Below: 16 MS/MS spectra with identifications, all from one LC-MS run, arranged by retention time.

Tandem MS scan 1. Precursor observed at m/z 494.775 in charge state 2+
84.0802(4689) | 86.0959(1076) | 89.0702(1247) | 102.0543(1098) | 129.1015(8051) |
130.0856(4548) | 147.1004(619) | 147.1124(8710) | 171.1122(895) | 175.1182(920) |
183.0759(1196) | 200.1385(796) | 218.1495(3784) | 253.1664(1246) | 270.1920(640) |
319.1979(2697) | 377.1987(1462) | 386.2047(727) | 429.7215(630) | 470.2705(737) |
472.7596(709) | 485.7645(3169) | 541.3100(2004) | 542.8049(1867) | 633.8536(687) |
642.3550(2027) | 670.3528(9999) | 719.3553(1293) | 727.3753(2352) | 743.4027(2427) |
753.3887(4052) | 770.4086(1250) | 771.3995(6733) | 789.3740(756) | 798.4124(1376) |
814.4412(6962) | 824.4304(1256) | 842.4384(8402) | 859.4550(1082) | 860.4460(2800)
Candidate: LREAAETAK
Estimated confidence: 0.99
Not ruled out: none in contention
Explained intensity: 83%
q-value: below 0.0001
Organism: Toxoplasma gondii
What each peak is:
imm. K-NH3	84.0802
imm. L/I	86.0959
imm. E	102.0543
y1-H2O+	129.1015
y1-NH3+	130.0856
y1+	147.1124
y2-H2O+	200.1385
y2+	218.1495
b2-NH3+	253.1664
b2+	270.1920
y3+	319.1979
b7-H2O++	377.1987
b7++	386.2047
y8-NH3++	429.7215
b4+	470.2705
prec-H2O++	485.7645
b5+	541.3100
a6+	642.3550
b6+	670.3528
y7+	719.3553
a7+	743.4027
b7-H2O+	753.3887
b7+	771.3995
a8+	814.4412
b8-H2O+	824.4304
b8+	842.4384

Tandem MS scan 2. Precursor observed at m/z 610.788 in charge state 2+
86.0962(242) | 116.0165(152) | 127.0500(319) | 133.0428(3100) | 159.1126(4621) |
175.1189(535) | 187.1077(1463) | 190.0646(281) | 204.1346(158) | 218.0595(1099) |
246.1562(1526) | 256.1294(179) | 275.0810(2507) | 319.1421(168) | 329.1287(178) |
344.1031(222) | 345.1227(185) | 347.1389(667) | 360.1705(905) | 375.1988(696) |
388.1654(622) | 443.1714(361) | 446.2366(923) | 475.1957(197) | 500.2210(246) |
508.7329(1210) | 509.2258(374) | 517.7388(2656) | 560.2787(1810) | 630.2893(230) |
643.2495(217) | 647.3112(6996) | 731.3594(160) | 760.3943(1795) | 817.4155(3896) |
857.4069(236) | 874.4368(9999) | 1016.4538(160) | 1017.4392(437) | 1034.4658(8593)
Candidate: SVC(+57.02)GGLSNAEAR
Estimated confidence: 0.99
Not ruled out: none in contention
Explained intensity: 95%
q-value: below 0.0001
Organism: Toxoplasma gondii
What each peak is:
imm. L/I	86.0962
imm. C(cam)	133.0428
a2+	159.1126
y1+	175.1189
b2+	187.1077
C(+57.02)G-CO internal	190.0646
C(+57.02)G internal	218.0595
y2+	246.1562
C(+57.02)GG internal	275.0810
a3+	319.1421
b3-H2O+	329.1287
b3+	347.1389
y3+	375.1988
C(+57.02)GGL internal	388.1654
b5-H2O+	443.1714
y4+	446.2366
y10-H2O++	508.7329
y10-NH3++	509.2258
y10++	517.7388
y5+	560.2787
y6-NH3+	630.2893
y6+	647.3112
y7+	760.3943
y8+	817.4155
y9-NH3+	857.4069
y9+	874.4368
y10-H2O+	1016.4538
y10-NH3+	1017.4392
y10+	1034.4658

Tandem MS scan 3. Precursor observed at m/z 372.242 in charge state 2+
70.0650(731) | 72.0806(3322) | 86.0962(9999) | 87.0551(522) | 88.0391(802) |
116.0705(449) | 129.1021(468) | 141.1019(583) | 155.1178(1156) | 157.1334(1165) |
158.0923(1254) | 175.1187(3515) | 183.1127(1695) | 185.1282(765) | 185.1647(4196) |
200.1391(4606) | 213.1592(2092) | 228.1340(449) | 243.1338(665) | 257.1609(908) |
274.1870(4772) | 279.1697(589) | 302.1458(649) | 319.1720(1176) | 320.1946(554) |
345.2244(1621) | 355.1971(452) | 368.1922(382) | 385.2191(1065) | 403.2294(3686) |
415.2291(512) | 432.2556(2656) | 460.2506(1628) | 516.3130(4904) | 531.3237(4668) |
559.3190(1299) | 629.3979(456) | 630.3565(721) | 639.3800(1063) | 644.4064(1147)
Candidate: VLVLGSR
Estimated confidence: 0.99
Not ruled out: none in contention
Explained intensity: 49%
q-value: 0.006
Organism: Toxoplasma gondii
What each peak is:
imm. V	72.0806
imm. L/I	86.0962
y1-NH3+	158.0923
y1+	175.1187
a2+	185.1647
b2+	213.1592
y5-H2O++	257.1609
y3-NH3+	302.1458
y3+	319.1720
y4-NH3+	415.2291
y4+	432.2556
y5+	531.3237
y6+	644.4064

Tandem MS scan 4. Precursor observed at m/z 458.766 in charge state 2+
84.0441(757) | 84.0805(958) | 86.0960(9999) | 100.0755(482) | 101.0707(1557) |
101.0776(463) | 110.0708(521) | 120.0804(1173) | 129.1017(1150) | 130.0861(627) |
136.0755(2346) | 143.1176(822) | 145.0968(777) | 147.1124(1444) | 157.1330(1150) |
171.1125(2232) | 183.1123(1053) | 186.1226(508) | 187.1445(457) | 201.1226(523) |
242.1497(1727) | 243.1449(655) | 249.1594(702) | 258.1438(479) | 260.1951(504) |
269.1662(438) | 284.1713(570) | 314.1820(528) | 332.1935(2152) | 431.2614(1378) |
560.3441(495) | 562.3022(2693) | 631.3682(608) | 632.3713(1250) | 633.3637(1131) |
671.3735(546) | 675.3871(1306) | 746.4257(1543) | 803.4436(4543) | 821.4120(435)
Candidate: LGAIMVGQK
Estimated confidence: 0.99
Not ruled out: none in contention
Explained intensity: 68%
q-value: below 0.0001
Organism: Toxoplasma gondii
What each peak is:
imm. Q-NH3	84.0441
imm. K-NH3	84.0805
imm. L/I	86.0960
imm. Q	101.0707
y1-H2O+	129.1017
y1-NH3+	130.0861
a2+	143.1176
y1+	147.1124
b2+	171.1125
b3+	242.1497
y2-NH3+	258.1438
y3-H2O+	314.1820
y3+	332.1935
y4+	431.2614
y5+	562.3022
y6+	675.3871
y7+	746.4257
y8+	803.4436

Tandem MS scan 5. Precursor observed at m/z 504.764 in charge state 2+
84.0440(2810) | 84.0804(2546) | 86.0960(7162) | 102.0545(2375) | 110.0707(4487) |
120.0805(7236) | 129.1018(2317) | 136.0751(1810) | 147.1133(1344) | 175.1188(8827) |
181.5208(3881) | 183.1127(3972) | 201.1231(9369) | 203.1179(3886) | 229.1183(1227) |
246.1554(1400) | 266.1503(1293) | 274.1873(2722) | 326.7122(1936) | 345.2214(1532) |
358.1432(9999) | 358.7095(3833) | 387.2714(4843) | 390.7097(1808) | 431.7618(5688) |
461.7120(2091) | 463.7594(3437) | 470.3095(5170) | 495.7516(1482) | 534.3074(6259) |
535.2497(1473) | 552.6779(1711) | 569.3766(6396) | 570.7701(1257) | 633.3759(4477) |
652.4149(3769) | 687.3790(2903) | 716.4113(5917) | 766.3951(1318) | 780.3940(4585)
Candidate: EVM(+15.99)VM(+15.99)LVR
Estimated confidence: 0.99
Not ruled out: none in contention
Explained intensity: 55%
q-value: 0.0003
Organism: Toxoplasma gondii
What each peak is:
imm. E-H2O	84.0440
imm. L/I	86.0960
a1+	102.0545
y1+	175.1188
a2+	201.1231
b2+	229.1183
y2+	274.1873
b3-H2O+	358.1432
y6-CH4SO++	358.7095
y3+	387.2714
y6++	390.7097
y4-CH4SO+	470.3095
y4+	534.3074
y5-CH4SO+	569.3766
y5+	633.3759
y6-CH4SO+	716.4113

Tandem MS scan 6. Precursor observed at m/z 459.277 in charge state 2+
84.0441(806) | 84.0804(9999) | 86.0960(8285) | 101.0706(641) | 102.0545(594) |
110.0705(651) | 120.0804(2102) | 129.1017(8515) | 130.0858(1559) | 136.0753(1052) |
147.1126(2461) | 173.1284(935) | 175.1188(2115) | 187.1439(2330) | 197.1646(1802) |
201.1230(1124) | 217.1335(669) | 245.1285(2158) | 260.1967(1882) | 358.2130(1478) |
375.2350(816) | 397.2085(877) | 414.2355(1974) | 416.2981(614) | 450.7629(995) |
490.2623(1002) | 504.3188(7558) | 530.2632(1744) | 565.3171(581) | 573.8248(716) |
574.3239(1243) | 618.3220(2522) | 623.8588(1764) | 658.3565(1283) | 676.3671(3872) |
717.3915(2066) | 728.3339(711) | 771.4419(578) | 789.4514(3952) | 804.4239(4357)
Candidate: KIGDPFLK
Estimated confidence: 0.99
Not ruled out: none in contention
Explained intensity: 67%
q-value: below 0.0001
Organism: Toxoplasma gondii
What each peak is:
imm. K-NH3	84.0804
imm. L/I	86.0960
imm. F	120.0804
y1-H2O+	129.1017
y1-NH3+	130.0858
y1+	147.1126
PF-CO internal	217.1335
PF internal	245.1285
y2+	260.1967
PFL internal	358.2130
b4-NH3+	397.2085
b4+	414.2355
prec-NH3++	450.7629
y4+	504.3188
b6+	658.3565
y6+	676.3671
b7+	771.4419
y7+	789.4514

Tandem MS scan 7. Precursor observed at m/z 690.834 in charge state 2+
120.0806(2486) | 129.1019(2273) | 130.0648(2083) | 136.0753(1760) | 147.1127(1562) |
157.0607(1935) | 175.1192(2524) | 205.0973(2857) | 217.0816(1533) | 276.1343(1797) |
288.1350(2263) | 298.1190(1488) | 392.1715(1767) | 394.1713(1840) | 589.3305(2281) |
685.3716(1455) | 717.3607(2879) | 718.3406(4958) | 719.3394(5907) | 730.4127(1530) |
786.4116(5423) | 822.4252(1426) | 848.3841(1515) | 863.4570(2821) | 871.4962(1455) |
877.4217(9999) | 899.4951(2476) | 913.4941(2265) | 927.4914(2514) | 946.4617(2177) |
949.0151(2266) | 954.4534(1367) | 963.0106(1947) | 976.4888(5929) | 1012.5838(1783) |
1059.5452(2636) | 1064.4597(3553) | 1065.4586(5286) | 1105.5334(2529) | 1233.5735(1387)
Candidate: FGAEVC(+57.02)QSEVVR
Estimated confidence: 0.99
Not ruled out: none in contention
Explained intensity: 28%
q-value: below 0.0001
Organism: Toxoplasma gondii
What each peak is:
imm. F	120.0806
y1+	175.1192
b2+	205.0973
b3+	276.1343
y5+	589.3305
y7+	877.4217
y8+	976.4888
y9+	1105.5334
Probable co-eluting peptide: RLETTGQLLIADREEQAK [z=3] - y1+ 147.1127, b7+ 786.4116, b8+ 899.4951, y8+ 946.4617, b9+ 1012.5838, y9+ 1059.5452

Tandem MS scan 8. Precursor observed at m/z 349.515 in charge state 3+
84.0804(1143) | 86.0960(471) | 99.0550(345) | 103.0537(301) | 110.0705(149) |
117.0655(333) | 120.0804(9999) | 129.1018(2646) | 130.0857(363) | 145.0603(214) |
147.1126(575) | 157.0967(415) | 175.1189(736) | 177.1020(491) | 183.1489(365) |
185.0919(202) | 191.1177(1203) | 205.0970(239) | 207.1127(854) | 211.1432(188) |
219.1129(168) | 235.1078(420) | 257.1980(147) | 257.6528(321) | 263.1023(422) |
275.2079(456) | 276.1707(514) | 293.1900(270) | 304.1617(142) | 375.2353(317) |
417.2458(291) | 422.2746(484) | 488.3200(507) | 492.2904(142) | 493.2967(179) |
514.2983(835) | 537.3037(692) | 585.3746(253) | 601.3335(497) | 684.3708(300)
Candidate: AFGSFDFKK
Estimated confidence: 0.99
Not ruled out: none in contention
Explained intensity: 76%
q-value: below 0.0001
Organism: Toxoplasma gondii
What each peak is:
imm. K-NH3	84.0804
GS-CO internal	117.0655
imm. F	120.0804
y1-H2O+	129.1018
y1-NH3+	130.0857
GS internal	145.0603
y1+	147.1126
FG-CO internal	177.1020
a2+	191.1177
FG internal	205.0970
SF-CO internal	207.1127
b2+	219.1129
SF internal	235.1078
y2-H2O+	257.1980
FD internal	263.1023
y2+	275.2079
FK internal	276.1707
y3+	422.2746
y4+	537.3037
y5+	684.3708

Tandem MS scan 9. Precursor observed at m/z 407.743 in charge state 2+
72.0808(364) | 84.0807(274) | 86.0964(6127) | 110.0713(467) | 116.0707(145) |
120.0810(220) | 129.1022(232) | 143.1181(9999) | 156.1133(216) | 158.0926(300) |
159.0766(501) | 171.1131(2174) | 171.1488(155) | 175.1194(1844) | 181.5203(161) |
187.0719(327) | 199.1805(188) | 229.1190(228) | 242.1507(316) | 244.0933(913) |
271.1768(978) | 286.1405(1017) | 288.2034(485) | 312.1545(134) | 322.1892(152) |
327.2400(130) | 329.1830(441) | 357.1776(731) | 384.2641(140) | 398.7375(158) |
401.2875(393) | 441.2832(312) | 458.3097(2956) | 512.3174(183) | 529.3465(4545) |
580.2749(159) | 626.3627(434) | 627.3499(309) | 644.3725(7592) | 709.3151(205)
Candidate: GLDAGLIR
Estimated confidence: 0.99
Not ruled out: none in contention
Explained intensity: 93%
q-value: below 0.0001
Organism: Toxoplasma gondii
What each peak is:
imm. L/I	86.0964
a2+	143.1181
y1-NH3+	158.0926
DA-CO internal	159.0766
b2+	171.1131
y1+	175.1194
DA internal	187.0719
LD internal	229.1190
AGL internal	242.1507
DAG internal	244.0933
y2-NH3+	271.1768
b3+	286.1405
y2+	288.2034
a4+	329.1830
b4+	357.1776
y3-NH3+	384.2641
prec-H2O++	398.7375
y3+	401.2875
y4-NH3+	441.2832
y4+	458.3097
y5-NH3+	512.3174
y5+	529.3465
y6-H2O+	626.3627
y6-NH3+	627.3499
y6+	644.3725

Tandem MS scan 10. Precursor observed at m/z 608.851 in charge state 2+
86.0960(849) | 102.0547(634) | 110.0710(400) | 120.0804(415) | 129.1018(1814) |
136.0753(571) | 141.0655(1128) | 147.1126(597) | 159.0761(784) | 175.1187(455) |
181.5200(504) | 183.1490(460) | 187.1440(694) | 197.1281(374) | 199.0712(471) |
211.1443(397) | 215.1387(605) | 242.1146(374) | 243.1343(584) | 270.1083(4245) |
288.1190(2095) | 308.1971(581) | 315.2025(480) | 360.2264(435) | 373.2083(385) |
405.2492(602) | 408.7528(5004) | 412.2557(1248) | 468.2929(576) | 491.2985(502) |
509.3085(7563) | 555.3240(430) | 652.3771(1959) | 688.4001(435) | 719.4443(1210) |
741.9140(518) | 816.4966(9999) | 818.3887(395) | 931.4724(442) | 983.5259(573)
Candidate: ASELPPIPPPAK
Estimated confidence: 0.99
Not ruled out: none in contention
Explained intensity: 80%
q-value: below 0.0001
Organism: Toxoplasma gondii
What each peak is:
imm. L/I	86.0960
imm. E	102.0547
y1-H2O+	129.1018
b2-H2O+	141.0655
y1+	147.1126
b2+	159.0761
LP-CO internal	183.1490
LP internal	211.1443
EL-CO internal	215.1387
EL internal	243.1343
b3-H2O+	270.1083
b3+	288.1190
LPP internal	308.1971
y3+	315.2025
y7++	360.2264
PPIP internal	405.2492
y8++	408.7528
y4+	412.2557
y5+	509.3085
y7+	719.4443
y8+	816.4966
Probable co-eluting peptide: GPSAGANVSTPYAPSPVPR [z=3] - y1+ 175.1187, b3+ 242.1146, y4+ 468.2929, y5+ 555.3240, y6+ 652.3771, y9+ 983.5259

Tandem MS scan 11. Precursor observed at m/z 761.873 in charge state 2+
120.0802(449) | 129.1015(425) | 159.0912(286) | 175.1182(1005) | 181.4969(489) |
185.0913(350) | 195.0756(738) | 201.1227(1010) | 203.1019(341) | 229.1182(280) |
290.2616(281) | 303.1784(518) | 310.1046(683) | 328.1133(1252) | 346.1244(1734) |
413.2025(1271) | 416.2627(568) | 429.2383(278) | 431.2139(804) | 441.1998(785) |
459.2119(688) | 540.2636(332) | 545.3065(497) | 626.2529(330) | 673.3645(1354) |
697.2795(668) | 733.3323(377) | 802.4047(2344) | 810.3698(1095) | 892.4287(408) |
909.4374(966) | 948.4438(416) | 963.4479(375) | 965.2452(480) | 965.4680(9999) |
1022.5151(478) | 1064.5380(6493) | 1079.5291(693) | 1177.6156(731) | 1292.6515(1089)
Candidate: ETDIVYEQELQR
Estimated confidence: 0.99
Not ruled out: none in contention
Explained intensity: 75%
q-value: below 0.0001
Organism: Toxoplasma gondii
What each peak is:
y1+	175.1182
DI-CO internal	201.1227
a2+	203.1019
DI internal	229.1182
y2+	303.1784
b3-H2O+	328.1133
b3+	346.1244
y3+	416.2627
TDIV internal	429.2383
a4+	431.2139
b4-H2O+	441.1998
b4+	459.2119
b5-H2O+	540.2636
y4+	545.3065
y5+	673.3645
y6+	802.4047
y7-NH3+	948.4438
y7+	965.4680
y8+	1064.5380
y9+	1177.6156
y10+	1292.6515

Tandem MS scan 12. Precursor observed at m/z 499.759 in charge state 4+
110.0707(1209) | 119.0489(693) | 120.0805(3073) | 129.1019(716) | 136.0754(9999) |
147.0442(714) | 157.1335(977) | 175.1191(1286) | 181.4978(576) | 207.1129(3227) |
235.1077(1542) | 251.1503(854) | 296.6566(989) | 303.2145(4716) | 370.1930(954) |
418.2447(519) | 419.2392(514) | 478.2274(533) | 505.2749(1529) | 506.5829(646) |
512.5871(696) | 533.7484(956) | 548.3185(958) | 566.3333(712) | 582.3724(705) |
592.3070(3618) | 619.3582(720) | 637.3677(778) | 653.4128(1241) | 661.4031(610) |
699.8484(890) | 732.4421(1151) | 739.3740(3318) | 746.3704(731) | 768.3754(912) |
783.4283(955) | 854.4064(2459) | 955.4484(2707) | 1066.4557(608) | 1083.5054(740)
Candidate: YAILHTTIQTDFSSDKR
Estimated confidence: 0.99
Not ruled out: none in contention
Explained intensity: 78%
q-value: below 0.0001
Organism: Toxoplasma gondii
What each peak is:
imm. H	110.0707
imm. F	120.0805
imm. Y	136.0754
y1+	175.1191
a2+	207.1129
b2+	235.1077
LH internal	251.1503
y5++	296.6566
y2+	303.2145
y6++	370.1930
y3+	418.2447
y8++	478.2274
y4+	505.2749
y13+++	512.5871
y9-NH3++	533.7484
y5+	592.3070
y12++	699.8484
y6+	739.3740
b13++	746.3704
y13++	768.3754
y7+	854.4064
y8+	955.4484
y9+	1083.5054

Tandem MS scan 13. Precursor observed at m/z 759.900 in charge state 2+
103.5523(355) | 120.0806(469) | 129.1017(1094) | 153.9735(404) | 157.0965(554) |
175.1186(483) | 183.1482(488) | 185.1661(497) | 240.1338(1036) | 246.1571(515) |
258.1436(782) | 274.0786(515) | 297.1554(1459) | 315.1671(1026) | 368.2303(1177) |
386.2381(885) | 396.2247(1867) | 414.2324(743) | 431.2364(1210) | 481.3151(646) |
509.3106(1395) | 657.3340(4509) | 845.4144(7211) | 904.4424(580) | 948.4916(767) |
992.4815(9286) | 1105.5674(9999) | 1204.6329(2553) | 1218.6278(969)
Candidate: GVGTVLFSTPEGAQR
Estimated confidence: 0.99
Not ruled out: none in contention
Explained intensity: 87%
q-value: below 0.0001
Organism: Toxoplasma gondii
What each peak is:
imm. F	120.0806
a2+	129.1017
b2+	157.0965
y1+	175.1186
VGT-H2O internal	240.1338
VGT internal	258.1436
b4-H2O+	297.1554
b4+	315.1671
a5+	386.2381
b5-H2O+	396.2247
b5+	414.2324
y4+	431.2364
b6-H2O+	509.3106
y6+	657.3340
y8+	845.4144
y9+	992.4815
y10+	1105.5674
y11+	1204.6329

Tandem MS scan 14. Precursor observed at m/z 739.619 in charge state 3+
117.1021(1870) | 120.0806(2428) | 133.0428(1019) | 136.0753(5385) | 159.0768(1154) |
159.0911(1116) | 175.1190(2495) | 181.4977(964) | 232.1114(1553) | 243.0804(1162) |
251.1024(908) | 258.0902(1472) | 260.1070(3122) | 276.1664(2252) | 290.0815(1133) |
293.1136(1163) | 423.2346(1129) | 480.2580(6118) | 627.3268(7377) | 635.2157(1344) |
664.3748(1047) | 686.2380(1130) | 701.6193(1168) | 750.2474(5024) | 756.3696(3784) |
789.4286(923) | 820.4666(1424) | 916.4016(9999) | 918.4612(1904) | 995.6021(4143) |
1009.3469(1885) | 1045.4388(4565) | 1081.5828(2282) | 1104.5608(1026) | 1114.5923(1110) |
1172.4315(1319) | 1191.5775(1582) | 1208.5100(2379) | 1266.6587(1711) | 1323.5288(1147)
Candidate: VC(+57.02)PC(+57.02)TM(+15.99)EDYEC(+57.02)EFGFTR
Estimated confidence: 0.99
Not ruled out: none in contention
Explained intensity: 70%
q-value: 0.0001
Organism: Toxoplasma gondii
What each peak is:
imm. F	120.0806
imm. C(cam)	133.0428
imm. Y	136.0753
y1+	175.1190
a2+	232.1114
C(+57.02)P internal	258.0902
b2+	260.1070
y2+	276.1664
EC(+57.02) internal	290.0815
YE internal	293.1136
y3+	423.2346
y4+	480.2580
y5+	627.3268
PC(+57.02)TM(+15.99)E internal	635.2157
PC(+57.02)TM(+15.99)ED internal	750.2474
y6+	756.3696
y7+	916.4016
b8+	1009.3469
y8+	1045.4388
y9+	1208.5100
y10+	1323.5288

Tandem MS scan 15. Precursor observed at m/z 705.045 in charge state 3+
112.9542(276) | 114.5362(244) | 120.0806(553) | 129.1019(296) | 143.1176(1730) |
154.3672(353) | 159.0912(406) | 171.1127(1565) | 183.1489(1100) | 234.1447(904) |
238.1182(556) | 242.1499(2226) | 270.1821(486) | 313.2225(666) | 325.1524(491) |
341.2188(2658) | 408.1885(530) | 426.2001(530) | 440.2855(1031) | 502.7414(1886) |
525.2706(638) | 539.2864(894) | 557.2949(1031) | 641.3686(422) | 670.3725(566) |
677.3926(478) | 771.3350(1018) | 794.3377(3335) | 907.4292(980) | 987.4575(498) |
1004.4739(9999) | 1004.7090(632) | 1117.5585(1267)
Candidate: AVAVVPSASTLIPIGEQMDSK
Estimated confidence: 0.90
Not ruled out: none in contention
Explained intensity: 79%
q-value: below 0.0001
Organism: Toxoplasma gondii
What each peak is:
y1-H2O+	129.1019
a2+	143.1176
b2+	171.1127
y2+	234.1447
b3+	242.1499
VAV internal	270.1821
a4+	313.2225
b4+	341.2188
b5+	440.2855
y9++	502.7414
PIGEQ internal	525.2706
PSASTL internal	557.2949
b8-H2O+	677.3926
y7+	794.3377
y8+	907.4292
y9-NH3+	987.4575
y9+	1004.4739
y10+	1117.5585

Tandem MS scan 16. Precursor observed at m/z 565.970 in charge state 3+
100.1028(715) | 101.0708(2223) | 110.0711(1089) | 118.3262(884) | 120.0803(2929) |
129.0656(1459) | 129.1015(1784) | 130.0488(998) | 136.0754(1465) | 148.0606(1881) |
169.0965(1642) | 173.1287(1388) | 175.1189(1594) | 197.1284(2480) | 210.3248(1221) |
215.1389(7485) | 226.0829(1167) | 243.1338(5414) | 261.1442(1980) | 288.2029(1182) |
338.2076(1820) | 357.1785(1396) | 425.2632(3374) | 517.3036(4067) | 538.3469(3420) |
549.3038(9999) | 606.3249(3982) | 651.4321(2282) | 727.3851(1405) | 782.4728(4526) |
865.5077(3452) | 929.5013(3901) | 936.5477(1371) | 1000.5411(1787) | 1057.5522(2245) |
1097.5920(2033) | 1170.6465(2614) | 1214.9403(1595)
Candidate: ELLENPAM(+15.99)MLLHLR
Estimated confidence: 0.95
Not ruled out: ELLENPAMM(+15.99)LLHLR (0.05)
Localization is not certain.
Explained intensity: 70%
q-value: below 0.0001
Organism: Toxoplasma gondii
What each peak is, assuming the first:
imm. H	110.0711
PA internal	169.0965
y1+	175.1189
a2+	215.1389
b2+	243.1338
y2+	288.2029
b3-H2O+	338.2076
LEN internal	357.1785
y3+	425.2632
y9-CH4SO++	517.3036
y4+	538.3469
y9++	549.3038
y10++	606.3249
y5+	651.4321
y12++	727.3851
y6+	782.4728
y7-CH4SO+	865.5077
y7+	929.5013
y8-CH4SO+	936.5477
y8+	1000.5411
y9+	1097.5920

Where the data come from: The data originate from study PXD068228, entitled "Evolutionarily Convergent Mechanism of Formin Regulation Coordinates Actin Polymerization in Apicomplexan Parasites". Biological source: Toxoplasma gondii ME49. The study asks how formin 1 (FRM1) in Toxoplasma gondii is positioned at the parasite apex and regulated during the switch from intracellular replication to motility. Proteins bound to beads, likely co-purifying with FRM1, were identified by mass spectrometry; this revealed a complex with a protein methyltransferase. Protein digestion was performed with trypsin. Measured on Orbitrap Eclipse.